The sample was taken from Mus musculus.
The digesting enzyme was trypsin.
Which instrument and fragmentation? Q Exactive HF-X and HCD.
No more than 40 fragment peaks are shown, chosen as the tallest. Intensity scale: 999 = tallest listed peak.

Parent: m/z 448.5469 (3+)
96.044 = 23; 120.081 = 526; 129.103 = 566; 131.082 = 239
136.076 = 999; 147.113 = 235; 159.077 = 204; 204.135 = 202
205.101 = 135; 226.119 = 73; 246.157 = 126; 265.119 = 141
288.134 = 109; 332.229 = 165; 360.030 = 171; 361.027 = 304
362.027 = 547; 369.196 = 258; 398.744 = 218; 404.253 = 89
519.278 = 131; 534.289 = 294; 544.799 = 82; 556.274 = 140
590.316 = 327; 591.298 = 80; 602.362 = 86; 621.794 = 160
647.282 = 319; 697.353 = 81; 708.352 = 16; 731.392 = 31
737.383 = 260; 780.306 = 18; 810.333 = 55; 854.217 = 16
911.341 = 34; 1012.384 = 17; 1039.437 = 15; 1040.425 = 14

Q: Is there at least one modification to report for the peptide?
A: No.

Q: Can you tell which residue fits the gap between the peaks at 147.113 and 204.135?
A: The step is 57.022; glycine (G) has residue mass 57.021 and matches it.

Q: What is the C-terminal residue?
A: Lysine, written K.

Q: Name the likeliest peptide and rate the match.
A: TMREEYSDKGK [99%]

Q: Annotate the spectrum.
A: 147.113 = y1, 204.135 = y2, 332.229 = y3, 534.289 = y5, 697.353 = y6, 556.274 = y9 2+, 621.794 = y10 2+, 647.282 = b5, 129.103 = y1-H2O, 205.101 = a2, 136.076 = Imm-Y

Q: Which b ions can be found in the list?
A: b5.

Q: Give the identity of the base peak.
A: That peak, m/z 136.076, is Imm-Y: the immonium ion of tyrosine.

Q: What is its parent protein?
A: Cyclin-dependent kinase 11B (Cdk11b, P24788), residues 217 to 227.